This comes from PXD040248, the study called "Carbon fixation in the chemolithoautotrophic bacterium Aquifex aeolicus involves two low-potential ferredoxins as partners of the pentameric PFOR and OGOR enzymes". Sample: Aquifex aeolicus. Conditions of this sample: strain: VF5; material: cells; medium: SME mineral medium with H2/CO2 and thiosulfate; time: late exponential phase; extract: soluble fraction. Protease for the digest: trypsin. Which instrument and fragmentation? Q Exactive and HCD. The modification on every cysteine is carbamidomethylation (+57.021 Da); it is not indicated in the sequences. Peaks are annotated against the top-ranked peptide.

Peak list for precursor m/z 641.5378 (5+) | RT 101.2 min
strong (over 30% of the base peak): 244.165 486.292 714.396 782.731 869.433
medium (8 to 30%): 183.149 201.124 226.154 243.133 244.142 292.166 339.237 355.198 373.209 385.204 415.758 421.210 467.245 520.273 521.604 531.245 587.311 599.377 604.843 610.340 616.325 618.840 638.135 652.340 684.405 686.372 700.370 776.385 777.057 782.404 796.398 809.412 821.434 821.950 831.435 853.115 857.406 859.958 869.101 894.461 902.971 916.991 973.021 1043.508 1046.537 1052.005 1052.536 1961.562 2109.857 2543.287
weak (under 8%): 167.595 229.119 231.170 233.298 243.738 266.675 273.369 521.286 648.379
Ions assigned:
y2 +PK	244.165
y3 +E	373.209
y4 +L	486.292
y5 +I	599.377
y6 +D	714.396
y15++	821.434
y16++ +Y	902.971
y21+++	782.731
b2 +YK	292.166
b3 +E	421.210
b4 +V	520.273
b5 +K	648.379
b11++	618.840
b12++ +Y	700.370
b12+++	467.245
b13+++ +Y	521.604
b14++ +V	831.435
b15++ +G	859.958
b23+++	869.101
y2-H2O	226.154
y3-H2O	355.198
y16-NH3++	894.461
precursor-NH3^5	638.135
int. EV-CO	201.124
int. EV	229.119
int. LE	243.133
int. KPL	339.237
b23+++ isotope	869.433
Putative peptide: YKEVKPLPGSHYYVGIKEDGTQDILEPK (very high)
Modifications: none
Formula: C147H227N35O45
Theoretical neutral mass: 3202.6550 Da
Mass error: -0.8 ppm
Explained intensity: 59%
Bond coverage: 15 of 27
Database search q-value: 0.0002
From protein: Ribonucleoside-diphosphate reductase subunit alpha (nrdA, O66503)
Position in protein: 384-411
Protein's organism: Aquifex aeolicus
Measured neutral mass: 3202.653 Da